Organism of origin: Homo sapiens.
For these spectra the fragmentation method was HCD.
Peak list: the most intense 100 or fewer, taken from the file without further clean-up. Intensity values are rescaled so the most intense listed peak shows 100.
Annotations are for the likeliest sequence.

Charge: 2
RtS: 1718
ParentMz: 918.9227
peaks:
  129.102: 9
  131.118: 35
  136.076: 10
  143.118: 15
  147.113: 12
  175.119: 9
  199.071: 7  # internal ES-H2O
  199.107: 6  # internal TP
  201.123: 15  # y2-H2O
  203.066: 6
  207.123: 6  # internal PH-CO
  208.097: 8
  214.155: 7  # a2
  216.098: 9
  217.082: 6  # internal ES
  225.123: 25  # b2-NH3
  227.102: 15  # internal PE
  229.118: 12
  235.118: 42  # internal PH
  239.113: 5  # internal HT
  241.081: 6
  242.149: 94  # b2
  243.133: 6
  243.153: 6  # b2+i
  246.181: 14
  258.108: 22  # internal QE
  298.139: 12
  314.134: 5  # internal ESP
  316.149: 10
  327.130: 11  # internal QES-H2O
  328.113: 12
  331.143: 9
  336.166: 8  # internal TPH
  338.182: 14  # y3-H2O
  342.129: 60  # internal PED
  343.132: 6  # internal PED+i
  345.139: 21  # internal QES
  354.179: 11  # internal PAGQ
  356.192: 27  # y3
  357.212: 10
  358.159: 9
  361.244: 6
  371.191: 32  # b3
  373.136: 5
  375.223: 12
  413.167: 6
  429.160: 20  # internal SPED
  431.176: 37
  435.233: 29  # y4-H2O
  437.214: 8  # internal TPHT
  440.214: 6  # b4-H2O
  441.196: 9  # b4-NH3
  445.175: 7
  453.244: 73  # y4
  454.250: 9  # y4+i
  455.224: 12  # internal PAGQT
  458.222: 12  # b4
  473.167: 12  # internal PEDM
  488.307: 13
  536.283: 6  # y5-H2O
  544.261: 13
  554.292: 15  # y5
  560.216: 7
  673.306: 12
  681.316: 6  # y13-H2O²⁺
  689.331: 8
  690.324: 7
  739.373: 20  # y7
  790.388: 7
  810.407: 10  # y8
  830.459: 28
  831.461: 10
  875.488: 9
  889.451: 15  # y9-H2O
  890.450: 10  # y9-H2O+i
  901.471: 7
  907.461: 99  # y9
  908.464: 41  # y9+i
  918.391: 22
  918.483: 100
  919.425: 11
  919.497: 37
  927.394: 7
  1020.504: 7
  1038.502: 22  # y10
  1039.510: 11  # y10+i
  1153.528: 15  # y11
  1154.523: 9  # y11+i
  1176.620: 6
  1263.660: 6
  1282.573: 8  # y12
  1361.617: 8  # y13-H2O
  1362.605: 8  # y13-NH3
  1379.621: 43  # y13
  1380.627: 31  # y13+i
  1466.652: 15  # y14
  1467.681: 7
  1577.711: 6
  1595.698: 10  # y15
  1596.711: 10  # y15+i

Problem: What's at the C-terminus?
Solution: Valine, written V.

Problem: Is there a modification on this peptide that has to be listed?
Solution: None.

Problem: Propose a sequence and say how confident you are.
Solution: LQESPEDMPAGQTPHTV (prob. 0.99)

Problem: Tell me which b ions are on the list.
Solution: b2, b3 and b4.

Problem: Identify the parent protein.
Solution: DNA replication licensing factor MCM4 (MCM4, P33991), residues 354 to 370.

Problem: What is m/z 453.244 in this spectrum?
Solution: The ion observed at m/z 453.244 is y4. It represents the last 4 residues (PHTV), charge 1+.